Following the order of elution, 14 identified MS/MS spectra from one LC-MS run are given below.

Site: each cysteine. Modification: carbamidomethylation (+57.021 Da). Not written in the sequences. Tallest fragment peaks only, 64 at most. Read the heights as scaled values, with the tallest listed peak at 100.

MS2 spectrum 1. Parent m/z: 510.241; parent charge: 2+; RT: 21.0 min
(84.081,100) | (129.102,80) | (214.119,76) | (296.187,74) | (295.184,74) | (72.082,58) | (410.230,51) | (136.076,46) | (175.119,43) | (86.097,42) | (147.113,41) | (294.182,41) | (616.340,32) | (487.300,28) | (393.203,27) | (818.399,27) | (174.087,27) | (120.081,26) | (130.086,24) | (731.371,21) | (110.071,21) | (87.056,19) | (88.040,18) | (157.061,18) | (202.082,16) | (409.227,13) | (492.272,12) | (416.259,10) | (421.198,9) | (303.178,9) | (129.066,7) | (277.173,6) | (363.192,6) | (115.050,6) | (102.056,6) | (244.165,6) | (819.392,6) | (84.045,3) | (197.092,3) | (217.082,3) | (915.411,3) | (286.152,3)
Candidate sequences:
- NSSDEALQR (very high, 99%)
Share of listed intensity explained: 27%
Fragment ions: 84.045 (E-H2O immonium), 86.097 (L/I immonium), 87.056 (a1), 88.040 (D immonium), 102.056 (E immonium), 174.087 (a2), 175.119 (y1), 202.082 (b2), 286.152 (y2-NH3), 303.178 (y2), 416.259 (y3), 487.300 (y4), 616.340 (y5), 731.371 (y6), 818.399 (y7)

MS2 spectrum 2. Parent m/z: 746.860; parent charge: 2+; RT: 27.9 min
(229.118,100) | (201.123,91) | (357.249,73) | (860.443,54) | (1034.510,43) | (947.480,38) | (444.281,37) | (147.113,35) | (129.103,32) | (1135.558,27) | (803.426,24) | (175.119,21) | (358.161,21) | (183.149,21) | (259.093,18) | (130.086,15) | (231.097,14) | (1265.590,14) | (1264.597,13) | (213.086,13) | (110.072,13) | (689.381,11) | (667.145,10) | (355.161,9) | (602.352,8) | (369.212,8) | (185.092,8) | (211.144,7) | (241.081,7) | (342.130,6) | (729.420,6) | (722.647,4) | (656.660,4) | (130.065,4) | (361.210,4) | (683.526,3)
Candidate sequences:
- VEETSSGGGSSASPIK (very high, 99%)
Share of listed intensity explained: 90%
Fragment ions: 129.103 (y1-H2O), 130.086 (y1-NH3), 147.113 (y1), 183.149 (int. PI-CO), 185.092 (int. SP), 201.123 (a2), 211.144 (int. PI), 213.086 (int. ET-H2O), 229.118 (b2), 231.097 (int. ET), 241.081 (int. EE-H2O), 259.093 (int. EE), 357.249 (y3), 358.161 (b3), 369.212 (int. ASPI), 444.281 (y4), 602.352 (y6), 689.381 (y7), 803.426 (y9), 860.443 (y10), 947.480 (y11), 1034.510 (y12), 1135.558 (y13), 1264.597 (y14), 1265.590 (y14 isotope)

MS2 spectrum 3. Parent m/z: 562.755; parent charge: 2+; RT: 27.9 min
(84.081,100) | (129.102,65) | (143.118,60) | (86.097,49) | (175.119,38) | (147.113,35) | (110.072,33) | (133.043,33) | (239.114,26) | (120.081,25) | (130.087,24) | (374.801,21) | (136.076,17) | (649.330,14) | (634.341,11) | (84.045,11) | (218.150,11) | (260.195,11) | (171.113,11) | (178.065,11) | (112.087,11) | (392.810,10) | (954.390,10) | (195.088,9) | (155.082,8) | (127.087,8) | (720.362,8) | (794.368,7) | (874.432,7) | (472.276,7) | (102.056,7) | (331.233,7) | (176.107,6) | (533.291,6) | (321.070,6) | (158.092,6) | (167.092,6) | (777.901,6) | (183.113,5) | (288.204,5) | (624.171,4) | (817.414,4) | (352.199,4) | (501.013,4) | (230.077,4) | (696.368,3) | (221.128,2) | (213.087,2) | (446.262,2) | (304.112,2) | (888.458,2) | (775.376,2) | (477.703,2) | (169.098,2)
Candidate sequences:
- AVCCTSDLAK (very high, 99%)
Share of listed intensity explained: 55%
Fragment ions: 84.081 (K-NH3 immonium), 86.097 (L/I immonium), 129.102 (y1-H2O), 130.087 (y1-NH3), 133.043 (C(cam) immonium), 143.118 (a2), 147.113 (y1), 171.113 (b2), 218.150 (y2), 304.112 (int. TSD), 331.233 (y3), 446.262 (y4), 477.703 (y8^2), 533.291 (y5), 634.341 (y6), 794.368 (y7), 954.390 (y8)

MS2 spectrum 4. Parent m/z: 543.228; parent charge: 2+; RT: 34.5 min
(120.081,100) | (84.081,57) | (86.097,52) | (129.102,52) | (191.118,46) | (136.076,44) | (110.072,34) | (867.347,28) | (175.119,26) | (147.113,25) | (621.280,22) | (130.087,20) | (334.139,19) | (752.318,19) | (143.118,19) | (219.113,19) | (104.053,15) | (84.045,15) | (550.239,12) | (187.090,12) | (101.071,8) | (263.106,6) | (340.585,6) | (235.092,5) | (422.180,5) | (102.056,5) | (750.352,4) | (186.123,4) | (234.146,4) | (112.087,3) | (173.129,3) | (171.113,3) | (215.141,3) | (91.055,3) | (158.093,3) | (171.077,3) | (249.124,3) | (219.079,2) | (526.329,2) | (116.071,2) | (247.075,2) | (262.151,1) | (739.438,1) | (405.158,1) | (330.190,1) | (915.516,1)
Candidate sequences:
- AFDMAQCSR (very high, 99%)
Share of listed intensity explained: 48%
Fragment ions: 84.045 (Q-NH3 immonium), 101.071 (Q immonium), 104.053 (M immonium), 112.087 (R-NH3 immonium), 120.081 (F immonium), 158.093 (y1-NH3), 175.119 (y1), 191.118 (a2), 219.079 (int. DM-CO), 219.113 (b2), 247.075 (int. DM), 262.151 (y2), 334.139 (b3), 405.158 (y3-NH3), 422.180 (y3), 550.239 (y4), 621.280 (y5), 752.318 (y6), 867.347 (y7)

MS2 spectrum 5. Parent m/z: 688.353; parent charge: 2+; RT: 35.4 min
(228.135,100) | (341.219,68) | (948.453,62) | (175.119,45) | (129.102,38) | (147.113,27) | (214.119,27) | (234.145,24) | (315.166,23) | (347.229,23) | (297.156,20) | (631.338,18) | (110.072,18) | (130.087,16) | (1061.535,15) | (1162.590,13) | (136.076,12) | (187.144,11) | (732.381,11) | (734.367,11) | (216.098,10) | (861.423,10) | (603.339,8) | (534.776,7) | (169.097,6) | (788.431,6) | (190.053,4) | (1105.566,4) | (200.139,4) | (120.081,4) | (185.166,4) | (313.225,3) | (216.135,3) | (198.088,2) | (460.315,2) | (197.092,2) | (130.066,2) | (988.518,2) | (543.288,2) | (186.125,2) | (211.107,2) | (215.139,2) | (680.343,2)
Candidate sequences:
- VNTISEENWKR (very high, 99%)
Share of listed intensity explained: 35%
Fragment ions: 175.119 (y1), 186.125 (a2), 197.092 (b2-NH3), 214.119 (b2), 297.156 (b3-H2O), 315.166 (b3), 603.339 (y4), 732.381 (y5), 861.423 (y6), 948.453 (y7), 1061.535 (y8), 1162.590 (y9)

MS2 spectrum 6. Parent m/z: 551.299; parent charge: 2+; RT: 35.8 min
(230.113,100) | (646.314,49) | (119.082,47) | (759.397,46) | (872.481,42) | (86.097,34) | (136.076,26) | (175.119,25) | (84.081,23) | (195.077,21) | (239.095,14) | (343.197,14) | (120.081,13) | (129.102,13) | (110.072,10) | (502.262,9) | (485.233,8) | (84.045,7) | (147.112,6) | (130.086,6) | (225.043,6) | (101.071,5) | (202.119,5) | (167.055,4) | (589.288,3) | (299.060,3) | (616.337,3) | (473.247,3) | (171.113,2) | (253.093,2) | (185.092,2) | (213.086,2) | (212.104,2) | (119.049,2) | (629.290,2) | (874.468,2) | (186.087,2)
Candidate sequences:
- TQILGSPTER (very high, 99%)
Share of listed intensity explained: 63%
Fragment ions: 84.045 (E-H2O immonium), 86.097 (L/I immonium), 101.071 (Q immonium), 171.113 (int. LG), 175.119 (y1), 185.092 (int. SP), 202.119 (a2), 212.104 (b2-H2O), 213.086 (b2-NH3), 230.113 (b2), 343.197 (b3), 485.233 (y4-NH3), 502.262 (y4), 589.288 (y5), 629.290 (y6-NH3), 646.314 (y6), 759.397 (y7), 872.481 (y8)

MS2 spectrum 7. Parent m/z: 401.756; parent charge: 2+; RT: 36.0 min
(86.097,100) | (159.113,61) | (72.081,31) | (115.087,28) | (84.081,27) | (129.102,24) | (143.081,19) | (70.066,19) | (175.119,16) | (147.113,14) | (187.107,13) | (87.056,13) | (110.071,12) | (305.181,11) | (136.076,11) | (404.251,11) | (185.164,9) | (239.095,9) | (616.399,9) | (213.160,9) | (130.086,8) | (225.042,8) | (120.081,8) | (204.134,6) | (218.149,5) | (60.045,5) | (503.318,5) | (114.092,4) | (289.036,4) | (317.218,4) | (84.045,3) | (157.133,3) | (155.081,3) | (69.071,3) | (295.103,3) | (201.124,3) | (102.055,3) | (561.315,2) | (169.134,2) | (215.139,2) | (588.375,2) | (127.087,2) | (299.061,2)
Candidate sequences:
- SVLVVSAK (very high, 99%)
Share of listed intensity explained: 64%
Fragment ions: 60.045 (a1), 72.081 (V immonium), 84.081 (K-NH3 immonium), 86.097 (L/I immonium), 129.102 (y1-H2O), 130.086 (y1-NH3), 147.113 (y1), 159.113 (a2), 185.164 (int. VL-CO), 187.107 (b2), 201.124 (y2-NH3), 213.160 (int. VL), 218.149 (y2), 305.181 (y3), 404.251 (y4), 503.318 (y5), 616.399 (y6)

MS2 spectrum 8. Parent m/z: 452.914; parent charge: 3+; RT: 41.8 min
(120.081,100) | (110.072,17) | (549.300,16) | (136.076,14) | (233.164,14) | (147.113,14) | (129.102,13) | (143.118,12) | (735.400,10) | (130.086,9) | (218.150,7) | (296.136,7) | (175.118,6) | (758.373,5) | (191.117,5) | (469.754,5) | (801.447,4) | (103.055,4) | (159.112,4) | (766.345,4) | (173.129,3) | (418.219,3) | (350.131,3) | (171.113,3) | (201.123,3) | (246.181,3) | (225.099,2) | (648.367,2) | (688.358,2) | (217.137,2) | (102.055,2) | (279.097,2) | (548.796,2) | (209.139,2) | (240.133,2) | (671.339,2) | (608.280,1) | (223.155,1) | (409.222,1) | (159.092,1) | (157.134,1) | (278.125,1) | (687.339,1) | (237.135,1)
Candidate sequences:
- FIASHIQNDIAK (very high, 99%)
Share of listed intensity explained: 64%
Fragment ions: 110.072 (H immonium), 120.081 (F immonium), 129.102 (y1-H2O), 130.086 (y1-NH3), 147.113 (y1), 201.123 (y2-NH3), 218.150 (y2), 225.099 (int. SH), 233.164 (a2), 278.125 (int. ASH-H2O), 296.136 (int. ASH), 409.222 (int. IASH), 469.754 (y8^2), 548.796 (y10^2), 671.339 (y6-NH3), 688.358 (y6), 801.447 (y7)

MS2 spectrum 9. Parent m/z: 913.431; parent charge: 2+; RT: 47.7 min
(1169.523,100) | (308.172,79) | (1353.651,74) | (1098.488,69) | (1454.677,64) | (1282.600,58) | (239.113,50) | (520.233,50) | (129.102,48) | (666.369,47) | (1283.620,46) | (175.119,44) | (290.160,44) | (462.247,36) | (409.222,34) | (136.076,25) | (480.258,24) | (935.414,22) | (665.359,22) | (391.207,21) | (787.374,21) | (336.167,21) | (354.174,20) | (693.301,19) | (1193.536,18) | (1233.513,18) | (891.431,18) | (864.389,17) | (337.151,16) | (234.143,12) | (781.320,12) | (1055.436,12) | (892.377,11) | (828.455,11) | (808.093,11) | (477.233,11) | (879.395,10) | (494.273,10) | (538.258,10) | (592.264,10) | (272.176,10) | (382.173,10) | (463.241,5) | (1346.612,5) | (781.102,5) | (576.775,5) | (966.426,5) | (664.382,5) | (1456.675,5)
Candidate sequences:
- AVHTALAYAM(ox)NEEFSR (high, 90%)
Share of listed intensity explained: 51%
Fragment ions: 136.076 (Y immonium), 175.119 (y1), 290.160 (b3-H2O), 308.172 (b3), 391.207 (b4-H2O), 409.222 (b4), 462.247 (b5-H2O), 480.258 (b5), 538.258 (y4), 664.382 (b7), 864.389 (y7-CH4SO), 1098.488 (y9-CH4SO), 1169.523 (y10-CH4SO), 1233.513 (y10), 1282.600 (y11-CH4SO), 1346.612 (y11), 1353.651 (y12-CH4SO)

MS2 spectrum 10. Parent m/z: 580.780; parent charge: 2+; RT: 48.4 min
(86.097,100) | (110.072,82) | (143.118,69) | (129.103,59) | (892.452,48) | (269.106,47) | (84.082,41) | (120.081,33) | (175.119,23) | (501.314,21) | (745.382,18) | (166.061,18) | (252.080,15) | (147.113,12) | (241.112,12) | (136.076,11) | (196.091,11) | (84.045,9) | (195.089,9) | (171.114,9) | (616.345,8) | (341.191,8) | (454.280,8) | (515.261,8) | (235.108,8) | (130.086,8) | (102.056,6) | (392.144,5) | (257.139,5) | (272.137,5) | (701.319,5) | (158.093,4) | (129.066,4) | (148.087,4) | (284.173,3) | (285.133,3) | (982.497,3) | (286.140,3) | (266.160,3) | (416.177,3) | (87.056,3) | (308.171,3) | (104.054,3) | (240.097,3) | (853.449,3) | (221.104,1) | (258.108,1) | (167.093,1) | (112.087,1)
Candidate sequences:
- MHFEDLVNR (very high, 99%)
Share of listed intensity explained: 58%
Fragment ions: 84.045 (E-H2O immonium), 86.097 (L/I immonium), 87.056 (N immonium), 102.056 (E immonium), 104.054 (M immonium), 110.072 (H immonium), 112.087 (R-NH3 immonium), 120.081 (F immonium), 158.093 (y1-NH3), 175.119 (y1), 241.112 (a2), 257.139 (int. HF-CO), 269.106 (b2), 272.137 (y2-NH3), 285.133 (int. HF), 392.144 (int. FED), 416.177 (b3), 501.314 (y4), 515.261 (y8^2), 616.345 (y5), 745.382 (y6), 892.452 (y7)

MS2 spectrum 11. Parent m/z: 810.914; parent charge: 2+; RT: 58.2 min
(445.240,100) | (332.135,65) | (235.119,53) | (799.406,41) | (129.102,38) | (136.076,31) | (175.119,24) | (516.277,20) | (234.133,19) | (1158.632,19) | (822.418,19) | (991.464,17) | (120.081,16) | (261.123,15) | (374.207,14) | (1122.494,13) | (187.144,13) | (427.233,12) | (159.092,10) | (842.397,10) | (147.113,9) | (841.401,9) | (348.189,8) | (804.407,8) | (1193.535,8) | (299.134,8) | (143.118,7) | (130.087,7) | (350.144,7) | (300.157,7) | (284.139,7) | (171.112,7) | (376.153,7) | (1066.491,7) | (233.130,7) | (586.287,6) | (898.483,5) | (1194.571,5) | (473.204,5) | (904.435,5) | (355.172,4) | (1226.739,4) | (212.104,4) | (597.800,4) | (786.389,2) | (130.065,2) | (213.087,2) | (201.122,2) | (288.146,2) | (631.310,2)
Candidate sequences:
- HPDPYIVPWAPGGSK (very high, 99%)
Share of listed intensity explained: 71%
Fragment ions: 129.102 (y1-H2O), 130.087 (y1-NH3), 136.076 (Y immonium), 147.113 (y1), 159.092 (W immonium), 212.104 (int. PGG), 213.087 (int. PD), 233.130 (int. PY-CO), 235.119 (b2), 261.123 (int. PY), 284.139 (int. PW), 299.134 (int. PGGS), 332.135 (b3-H2O), 348.189 (y4), 350.144 (b3), 374.207 (int. PYI), 376.153 (int. DPY), 427.233 (y5-H2O), 445.240 (y5), 473.204 (int. PDPY), 516.277 (y6), 586.287 (int. PDPYI), 799.406 (y8), 804.407 (b7-H2O), 822.418 (b7), 898.483 (y9)

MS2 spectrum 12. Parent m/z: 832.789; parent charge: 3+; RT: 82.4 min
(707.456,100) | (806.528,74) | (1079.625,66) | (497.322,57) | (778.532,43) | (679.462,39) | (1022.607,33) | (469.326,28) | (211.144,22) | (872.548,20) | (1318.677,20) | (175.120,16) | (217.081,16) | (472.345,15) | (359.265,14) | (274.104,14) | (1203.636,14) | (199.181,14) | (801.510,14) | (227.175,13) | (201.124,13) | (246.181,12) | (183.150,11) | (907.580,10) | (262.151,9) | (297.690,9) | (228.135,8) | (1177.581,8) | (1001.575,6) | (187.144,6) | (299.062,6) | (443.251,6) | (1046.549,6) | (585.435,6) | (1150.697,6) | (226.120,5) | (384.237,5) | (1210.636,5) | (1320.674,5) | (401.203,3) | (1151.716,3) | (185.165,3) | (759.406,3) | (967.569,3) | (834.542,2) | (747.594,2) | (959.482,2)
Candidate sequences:
- RLNLPIVTDGVDDSEASEILLVK (very high, 99%)
Share of listed intensity explained: 89%
Fragment ions: 183.150 (int. LP-CO), 199.181 (int. IL-CO), 201.124 (int. VT), 211.144 (int. LP), 217.081 (int. TD), 227.175 (int. IL), 228.135 (int. LN), 246.181 (y2), 274.104 (int. TDG), 297.690 (b5^2), 359.265 (y3), 384.237 (b3), 401.203 (int. ASEI), 443.251 (int. SEIL), 469.326 (a4), 472.345 (y4), 497.322 (b4), 585.435 (y5), 679.462 (a6), 707.456 (b6), 778.532 (a7), 801.510 (y7), 806.528 (b7), 872.548 (y8), 907.580 (b8), 1001.575 (y9), 1022.607 (b9), 1079.625 (b10), 1203.636 (y11), 1318.677 (y12)

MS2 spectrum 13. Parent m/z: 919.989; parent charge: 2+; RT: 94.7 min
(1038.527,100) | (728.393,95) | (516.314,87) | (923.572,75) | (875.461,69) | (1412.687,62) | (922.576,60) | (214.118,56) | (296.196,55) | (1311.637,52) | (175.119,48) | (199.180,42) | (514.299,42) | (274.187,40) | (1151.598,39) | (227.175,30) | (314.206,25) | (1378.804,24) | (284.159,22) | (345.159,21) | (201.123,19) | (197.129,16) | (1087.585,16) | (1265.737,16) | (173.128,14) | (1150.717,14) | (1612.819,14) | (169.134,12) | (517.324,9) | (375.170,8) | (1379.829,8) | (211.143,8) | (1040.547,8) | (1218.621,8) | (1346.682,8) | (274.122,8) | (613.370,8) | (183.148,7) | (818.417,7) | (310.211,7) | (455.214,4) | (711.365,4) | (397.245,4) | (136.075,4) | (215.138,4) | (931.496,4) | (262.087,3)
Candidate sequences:
- LLSLTCLYFPDLEVR (very high, 99%)
Share of listed intensity explained: 64%
Fragment ions: 136.075 (Y immonium), 173.128 (int. LS-CO), 175.119 (y1), 197.129 (int. LT-H2O), 199.180 (a2), 201.123 (int. LS), 215.138 (int. LT), 227.175 (b2), 262.087 (int. TC), 274.122 (int. CL), 274.187 (y2), 296.196 (b3-H2O), 314.206 (b3), 375.170 (int. LTC), 455.214 (int. PDLE), 516.314 (y4), 711.365 (y6-NH3), 728.393 (y6), 875.461 (y7), 1038.527 (y8), 1151.598 (y9), 1311.637 (y10), 1412.687 (y11)
Probably co-isolated: VVPVVQMGVIGMIVAGDR [z=2] - 818.417 (y8), 931.496 (y9), 1087.585 (y11), 1346.682 (y13)

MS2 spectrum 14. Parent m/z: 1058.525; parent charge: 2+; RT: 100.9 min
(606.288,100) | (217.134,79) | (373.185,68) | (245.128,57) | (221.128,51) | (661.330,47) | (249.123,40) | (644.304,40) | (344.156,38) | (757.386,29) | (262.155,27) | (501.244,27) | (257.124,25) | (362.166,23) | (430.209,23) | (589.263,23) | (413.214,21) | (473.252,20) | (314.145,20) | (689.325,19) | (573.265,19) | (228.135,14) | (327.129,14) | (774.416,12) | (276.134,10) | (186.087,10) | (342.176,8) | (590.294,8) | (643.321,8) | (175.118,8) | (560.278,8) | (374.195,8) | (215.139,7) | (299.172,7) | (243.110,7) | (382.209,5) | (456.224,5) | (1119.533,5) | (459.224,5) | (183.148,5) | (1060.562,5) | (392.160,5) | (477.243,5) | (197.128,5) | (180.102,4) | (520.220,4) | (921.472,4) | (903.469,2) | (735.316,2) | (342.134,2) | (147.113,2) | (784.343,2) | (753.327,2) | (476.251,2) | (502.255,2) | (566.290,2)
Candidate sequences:
- TFVQNAIFDTLLM(ox)PFQGAS (very high, 99%)
Share of listed intensity explained: 86%
Fragment ions: 186.087 (int. NA), 197.128 (int. TL-H2O), 215.139 (int. TL), 217.134 (int. PF-CO), 221.128 (a2), 228.135 (int. VQ), 243.110 (int. QN), 245.128 (int. PF), 249.123 (b2), 257.124 (int. QGA), 276.134 (int. FQ), 299.172 (int. NAI), 314.145 (int. QNA), 342.176 (int. VQN), 344.156 (y4-H2O), 362.166 (y4), 373.185 (int. PFQ), 413.214 (int. VQNA), 430.209 (int. PFQG), 459.224 (b4-NH3), 476.251 (b4), 501.244 (int. PFQGA), 520.220 (int. M(ox)PFQ), 573.265 (b5-NH3), 589.263 (y6-NH3), 590.294 (b5), 606.288 (y6), 643.321 (b6-H2O), 644.304 (b6-NH3), 661.330 (b6), 689.325 (y7-CH4SO), 735.316 (y7-H2O), 753.327 (y7), 757.386 (b7-NH3), 774.416 (b7), 903.469 (b8-H2O)

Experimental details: The sample was sourced from Arabidopsis thaliana. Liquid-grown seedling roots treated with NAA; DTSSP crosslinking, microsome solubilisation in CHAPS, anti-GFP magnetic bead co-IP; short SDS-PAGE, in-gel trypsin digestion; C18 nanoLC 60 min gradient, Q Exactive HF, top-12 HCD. Sample conditions: strain: Col-0; material: roots; treatment: naphthyl acetic acid; dose: 5 µM; time: 3 days after treatment (17 days growth); medium: 0.3x Murashige and Skoog, 1% sucrose, liquid; extract: anti-GFP co-immunoprecipitation of crosslinked microsomes. Protease for the digest: trypsin.